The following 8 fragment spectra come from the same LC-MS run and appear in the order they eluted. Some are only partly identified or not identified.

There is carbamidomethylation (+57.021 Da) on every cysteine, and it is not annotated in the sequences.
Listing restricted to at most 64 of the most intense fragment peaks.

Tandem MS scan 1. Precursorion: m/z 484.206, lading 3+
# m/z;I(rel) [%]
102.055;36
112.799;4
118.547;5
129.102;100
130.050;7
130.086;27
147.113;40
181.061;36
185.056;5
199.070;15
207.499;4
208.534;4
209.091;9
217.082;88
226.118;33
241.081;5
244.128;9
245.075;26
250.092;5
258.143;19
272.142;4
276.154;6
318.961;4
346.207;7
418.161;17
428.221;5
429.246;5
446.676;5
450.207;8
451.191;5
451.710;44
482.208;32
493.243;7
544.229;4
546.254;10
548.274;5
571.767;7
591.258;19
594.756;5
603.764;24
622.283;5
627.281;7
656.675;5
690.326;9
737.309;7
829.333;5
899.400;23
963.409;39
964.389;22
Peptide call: DEDKPEDEM(ox)AQK
How sure: 99%
Peak annotations: 102.055 is imm(E); 129.102 is y1-H2O; 130.086 is y1-NH3; 147.113 is y1; 217.082 is a2; 244.128 is internal-DK; 245.075 is b2; 258.143 is y2-NH3; 346.207 is y3; 429.246 is y4-CH4SO; 450.207 is y8-CH4SO++; 482.208 is y8++; 493.243 is y4; 546.254 is y9++; 571.767 is y10-CH4SO++; 594.756 is y10-H2O++; 603.764 is y10++; 622.283 is y5; 737.309 is y6; 829.333 is b7; 963.409 is y8

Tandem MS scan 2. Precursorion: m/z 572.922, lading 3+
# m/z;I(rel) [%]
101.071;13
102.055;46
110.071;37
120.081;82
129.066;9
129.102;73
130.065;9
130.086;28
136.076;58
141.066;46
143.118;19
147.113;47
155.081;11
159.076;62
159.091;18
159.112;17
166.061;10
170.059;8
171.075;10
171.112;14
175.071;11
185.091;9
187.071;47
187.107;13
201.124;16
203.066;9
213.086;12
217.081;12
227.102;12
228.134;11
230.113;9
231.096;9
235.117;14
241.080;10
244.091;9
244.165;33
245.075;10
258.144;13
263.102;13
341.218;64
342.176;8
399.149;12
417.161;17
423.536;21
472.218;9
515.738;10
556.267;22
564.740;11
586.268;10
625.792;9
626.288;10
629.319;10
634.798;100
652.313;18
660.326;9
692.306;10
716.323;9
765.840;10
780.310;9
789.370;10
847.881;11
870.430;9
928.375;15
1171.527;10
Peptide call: GEFDPGQ(deam)DTYQHPPK
How sure: 80%
Runners-up: GEFDPGQDTYQ(deam)HPPK (confidence 15%)
The peaks do not settle the modification site.
Peak annotations (best match): 101.071 is imm(Q); 102.055 is imm(E); 110.071 is imm(H); 120.081 is imm(F); 129.102 is y1-H2O; 130.086 is y1-NH3; 136.076 is imm(Y); 147.113 is y1; 155.081 is internal-PG; 159.076 is a2; 171.112 is y3++; 185.091 is internal-DP-CO; 187.071 is b2; 213.086 is internal-DP; 217.081 is internal-DT; 235.117 is internal-HP; 244.165 is y2; 245.075 is internal-Q(deam)D; 263.102 is internal-FD; 341.218 is y3; 399.149 is internal-DPGQ(deam); 586.268 is y10++; 625.792 is y11-H2O++; 626.288 is y11-NH3++; 634.798 is y11++; 692.306 is y12++; 765.840 is y13++; 870.430 is y7; 1171.527 is y10

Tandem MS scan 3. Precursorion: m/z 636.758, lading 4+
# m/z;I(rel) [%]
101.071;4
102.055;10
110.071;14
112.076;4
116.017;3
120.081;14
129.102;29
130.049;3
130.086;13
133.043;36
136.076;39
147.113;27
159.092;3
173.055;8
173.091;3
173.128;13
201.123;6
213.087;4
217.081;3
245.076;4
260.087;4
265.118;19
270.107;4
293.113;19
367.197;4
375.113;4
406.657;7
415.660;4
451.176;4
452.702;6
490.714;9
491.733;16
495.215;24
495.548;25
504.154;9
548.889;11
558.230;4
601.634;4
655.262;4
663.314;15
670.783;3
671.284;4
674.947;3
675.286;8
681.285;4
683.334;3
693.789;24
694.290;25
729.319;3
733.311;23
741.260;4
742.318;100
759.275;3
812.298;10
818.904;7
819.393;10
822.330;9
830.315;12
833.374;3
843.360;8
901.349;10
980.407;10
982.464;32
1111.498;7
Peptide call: DGSDEPGTAACPN(deam)GSFHCTNTGYK
How sure: 99%
Peak annotations: 102.055 is imm(E); 110.071 is imm(H); 120.081 is imm(F); 129.102 is y1-H2O; 130.086 is y1-NH3; 133.043 is imm(C(cam)); 136.076 is imm(Y); 147.113 is y1; 173.055 is b2; 173.091 is internal-TA; 213.087 is internal-PN(deam); 217.081 is internal-DE-CO; 245.076 is internal-DE; 260.087 is b3; 270.107 is internal-PN(deam)G; 367.197 is y3; 375.113 is b4; 490.714 is y8++; 495.215 is y13+++; 495.548 is y13+++ 13C; 504.154 is b5; 558.230 is internal-PGTAAC; 683.334 is y6; 693.789 is y12++; 694.290 is y12++ 13C; 733.311 is y13-H2O++; 741.260 is b8-H2O; 742.318 is y13++; 759.275 is b8; 812.298 is b9-H2O; 822.330 is y14++; 830.315 is b9; 843.360 is y7; 901.349 is b10

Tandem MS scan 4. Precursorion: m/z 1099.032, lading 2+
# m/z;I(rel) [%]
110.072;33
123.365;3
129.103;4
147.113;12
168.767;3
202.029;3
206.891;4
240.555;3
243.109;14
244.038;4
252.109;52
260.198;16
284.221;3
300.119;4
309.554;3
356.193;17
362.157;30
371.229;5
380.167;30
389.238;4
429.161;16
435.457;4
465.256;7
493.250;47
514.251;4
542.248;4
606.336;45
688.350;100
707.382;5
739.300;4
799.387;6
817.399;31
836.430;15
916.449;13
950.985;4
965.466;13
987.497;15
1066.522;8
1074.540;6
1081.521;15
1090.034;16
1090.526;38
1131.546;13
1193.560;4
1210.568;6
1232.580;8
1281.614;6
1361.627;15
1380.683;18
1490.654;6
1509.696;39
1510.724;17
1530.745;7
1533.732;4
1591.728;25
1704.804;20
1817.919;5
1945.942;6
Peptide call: HNQIITEETGSAVEPSDEIK
How sure: 99%
Peak annotations: 110.072 is imm(H); 129.103 is y1-H2O; 147.113 is y1; 243.109 is internal-NQ; 252.109 is b2; 260.198 is y2; 300.119 is internal-PSD; 356.193 is internal-NQI; 362.157 is b3-H2O; 371.229 is y3-H2O; 380.167 is b3; 389.238 is y3; 429.161 is internal-EPSD; 465.256 is a4; 493.250 is b4; 542.248 is internal-PSDEI; 606.336 is b5; 688.350 is y6; 707.382 is b6; 799.387 is y7-H2O; 817.399 is y7; 836.430 is b7; 916.449 is y8; 965.466 is b8; 987.497 is y9; 1066.522 is b9; 1074.540 is y10; 1090.034 is p-H2O++; 1090.526 is p-NH3++; 1131.546 is y11; 1193.560 is b11-NH3; 1210.568 is b11; 1232.580 is y12; 1281.614 is b12; 1361.627 is y13; 1380.683 is b13; 1509.696 is b14; 1591.728 is y15; 1704.804 is y16; 1817.919 is y17; 1945.942 is y18

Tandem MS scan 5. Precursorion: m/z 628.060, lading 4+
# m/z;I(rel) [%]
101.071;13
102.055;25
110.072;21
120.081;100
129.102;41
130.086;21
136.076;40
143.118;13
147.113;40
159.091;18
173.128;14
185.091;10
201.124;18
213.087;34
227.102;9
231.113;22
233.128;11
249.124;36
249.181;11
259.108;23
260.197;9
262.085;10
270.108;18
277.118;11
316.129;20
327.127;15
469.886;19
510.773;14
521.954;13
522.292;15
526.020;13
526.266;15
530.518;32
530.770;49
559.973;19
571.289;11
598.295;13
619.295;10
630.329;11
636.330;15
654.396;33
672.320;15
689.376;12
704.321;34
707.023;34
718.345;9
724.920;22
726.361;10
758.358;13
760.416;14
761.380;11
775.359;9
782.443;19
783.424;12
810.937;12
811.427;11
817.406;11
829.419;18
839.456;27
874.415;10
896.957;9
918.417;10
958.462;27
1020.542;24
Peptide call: EFGGPDGGDGGN(deam)GGHVILRVDQQVK
How sure: 90%
Peak annotations: 101.071 is imm(Q); 102.055 is a1; 110.072 is imm(H); 120.081 is imm(F); 129.102 is y1-H2O; 130.086 is y1-NH3; 147.113 is y1; 249.124 is a2; 259.108 is b2-H2O; 270.108 is internal-GPD; 277.118 is b2; 316.129 is b3-H2O; 327.127 is internal-GGPD; 521.954 is y14+++; 522.292 is y14+++ 13C; 559.973 is y16+++; 636.330 is y19+++; 707.023 is y21+++; 724.920 is y13++; 810.937 is y15++; 839.456 is y16++

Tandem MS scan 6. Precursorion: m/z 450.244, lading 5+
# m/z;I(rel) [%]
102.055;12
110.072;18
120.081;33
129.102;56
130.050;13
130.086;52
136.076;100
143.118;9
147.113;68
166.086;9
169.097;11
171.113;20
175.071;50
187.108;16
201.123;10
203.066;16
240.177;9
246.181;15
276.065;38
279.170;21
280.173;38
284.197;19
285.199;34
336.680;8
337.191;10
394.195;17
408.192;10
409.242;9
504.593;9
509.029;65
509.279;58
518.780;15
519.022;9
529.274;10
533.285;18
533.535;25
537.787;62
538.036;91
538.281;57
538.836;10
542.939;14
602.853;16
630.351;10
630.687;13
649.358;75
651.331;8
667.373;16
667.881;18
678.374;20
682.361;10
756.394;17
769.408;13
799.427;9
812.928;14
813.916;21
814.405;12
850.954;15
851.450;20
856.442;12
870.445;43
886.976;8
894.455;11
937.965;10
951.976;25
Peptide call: VDSGYRVHEELRNLGLYVK
How sure: 90%
Peak annotations: 102.055 is imm(E); 110.072 is imm(H); 129.102 is y1-H2O; 130.086 is y1-NH3; 136.076 is imm(Y); 147.113 is y1; 187.108 is a2; 246.181 is y2; 284.197 is internal-LGL; 409.242 is y3; 602.853 is y10++; 630.351 is y15+++; 630.687 is y15+++ 13C; 649.358 is y16+++; 667.373 is y11++; 667.881 is y11++ 13C; 678.374 is y17+++

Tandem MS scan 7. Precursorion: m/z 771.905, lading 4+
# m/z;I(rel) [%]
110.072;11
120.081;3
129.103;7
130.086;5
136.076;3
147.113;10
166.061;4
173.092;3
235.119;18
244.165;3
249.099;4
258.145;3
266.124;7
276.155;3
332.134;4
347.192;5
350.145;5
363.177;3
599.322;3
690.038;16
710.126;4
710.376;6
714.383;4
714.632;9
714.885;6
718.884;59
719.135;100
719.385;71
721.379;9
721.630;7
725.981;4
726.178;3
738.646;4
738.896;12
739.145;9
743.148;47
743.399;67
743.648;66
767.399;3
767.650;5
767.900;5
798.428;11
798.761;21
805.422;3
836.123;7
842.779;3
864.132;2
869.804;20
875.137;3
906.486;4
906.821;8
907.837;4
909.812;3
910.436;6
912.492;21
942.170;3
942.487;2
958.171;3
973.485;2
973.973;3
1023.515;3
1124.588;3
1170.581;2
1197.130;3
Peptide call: DPHQTLPLDTPRDISLVPTRQEVEAEK
How sure: 90%
Peak annotations: 110.072 is imm(H); 129.103 is y1-H2O; 130.086 is y1-NH3; 147.113 is y1; 258.145 is y2-H2O; 276.155 is y2; 332.134 is b3-H2O; 347.192 is y3; 350.145 is b3; 363.177 is internal-PHQ; 690.038 is y18+++; 718.884 is y25++++; 719.135 is y25++++ 13C; 719.385 is y25++++ 13C2; 743.148 is y26++++; 743.399 is y13++; 767.399 is p-H2O++++; 767.650 is p-NH3++++; 767.900 is p-NH3++++ 13C; 798.428 is y21+++; 798.761 is y21+++ 13C; 836.123 is y22+++; 869.804 is y23+++; 912.492 is y24+++; 958.171 is y25+++; 1197.130 is y21++

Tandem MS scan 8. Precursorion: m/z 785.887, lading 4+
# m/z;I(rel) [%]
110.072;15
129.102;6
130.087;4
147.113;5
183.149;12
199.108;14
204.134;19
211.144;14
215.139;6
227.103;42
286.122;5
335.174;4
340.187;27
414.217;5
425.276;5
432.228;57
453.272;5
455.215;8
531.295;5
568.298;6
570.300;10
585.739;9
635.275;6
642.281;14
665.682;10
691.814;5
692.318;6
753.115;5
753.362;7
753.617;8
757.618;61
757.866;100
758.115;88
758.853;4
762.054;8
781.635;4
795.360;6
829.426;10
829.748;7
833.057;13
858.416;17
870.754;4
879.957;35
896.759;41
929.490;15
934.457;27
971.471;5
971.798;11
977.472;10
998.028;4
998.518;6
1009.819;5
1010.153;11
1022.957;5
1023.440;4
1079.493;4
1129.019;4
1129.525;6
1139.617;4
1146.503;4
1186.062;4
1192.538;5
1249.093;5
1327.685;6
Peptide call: IPEIN(deam)SSDMSAHVTSPSGRVTEAEIVPMGK
How sure: 99%
Peak annotations: 110.072 is imm(H); 129.102 is y1-H2O; 130.087 is y1-NH3; 147.113 is y1; 183.149 is a2; 199.108 is internal-PE-CO; 204.134 is y2; 211.144 is b2; 227.103 is internal-PE; 286.122 is internal-PMG; 335.174 is y3; 340.187 is b3; 414.217 is y8-NH3++; 425.276 is a4; 432.228 is y4; 453.272 is b4; 455.215 is internal-PEIN(deam); 531.295 is y5; 568.298 is b5; 642.281 is b12++; 665.682 is y19+++; 691.814 is b13++; 692.318 is b13++ 13C; 757.618 is y29++++; 757.866 is y29++++ 13C; 758.115 is y29++++ 13C2; 762.054 is y22+++; 781.635 is p-NH3++++; 829.426 is y16++; 833.057 is b24+++; 858.416 is y25+++; 870.754 is b25+++; 879.957 is y17++; 896.759 is y26+++; 929.490 is y18++; 934.457 is y27+++; 977.472 is y28+++; 998.028 is y19++; 1009.819 is y29+++; 1010.153 is y29+++ 13C; 1146.503 is b11; 1249.093 is b24++

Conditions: Organism: Homo sapiens. Conditions of this sample: material: colorectal tissue, microdissected cells (FFPE); clinical group: adenoma. The protease used was trypsin. The method of fragmentation was HCD.